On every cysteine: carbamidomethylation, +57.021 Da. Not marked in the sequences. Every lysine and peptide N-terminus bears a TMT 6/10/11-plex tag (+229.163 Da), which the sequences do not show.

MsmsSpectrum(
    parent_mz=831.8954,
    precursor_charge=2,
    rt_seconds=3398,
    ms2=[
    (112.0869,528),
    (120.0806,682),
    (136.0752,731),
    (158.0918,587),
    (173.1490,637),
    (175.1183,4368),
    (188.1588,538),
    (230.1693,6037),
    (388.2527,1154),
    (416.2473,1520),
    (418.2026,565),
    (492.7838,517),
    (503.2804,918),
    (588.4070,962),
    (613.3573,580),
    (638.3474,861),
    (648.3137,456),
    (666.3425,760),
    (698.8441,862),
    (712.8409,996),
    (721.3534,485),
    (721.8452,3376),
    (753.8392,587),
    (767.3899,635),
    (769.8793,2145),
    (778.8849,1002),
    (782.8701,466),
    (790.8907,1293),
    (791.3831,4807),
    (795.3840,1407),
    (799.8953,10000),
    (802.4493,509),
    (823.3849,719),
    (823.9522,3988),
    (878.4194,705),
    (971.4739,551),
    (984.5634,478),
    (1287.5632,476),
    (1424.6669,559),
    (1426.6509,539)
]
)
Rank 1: WSYEM(ox)FRNER (secure, 99%)
Modified residues: oxidation on M5
Calculated monoisotopic mass: 1661.7823 Da
Bond coverage: 6 of 9
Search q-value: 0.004
Species: Mus musculus
Assigned peaks: 175.1183 = y1 +R, 418.2026 = y3 +NE, 416.2473 = b1 +W, 503.2804 = b2 +S, 666.3425 = b3 +Y, 795.3840 = b4 +E, 158.0918 = y1-NH3, 878.4194 = b5-CH4SO, 1424.6669 = b9-CH4SO, 388.2527 = a1, 638.3474 = a3, 767.3899 = a4, 799.8953 = parent-CH4SO++, 823.3849 = parent-NH3++, 112.0869 = imm(R-NH3), 120.0806 = imm(F), 136.0752 = imm(Y), 230.1693 = tag ion

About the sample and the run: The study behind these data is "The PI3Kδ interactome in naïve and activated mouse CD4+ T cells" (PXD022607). Source organism: Mus musculus. Experimental condition: material: CD4+ T cell blasts; extract: streptavidin affinity purification; mixed: p110δ-AviTag vs control pull-down, unstimulated vs TCR-stimulated. Digestion was done with trypsin. Instrument used: Q Exactive Plus. Fragmentation used: HCD.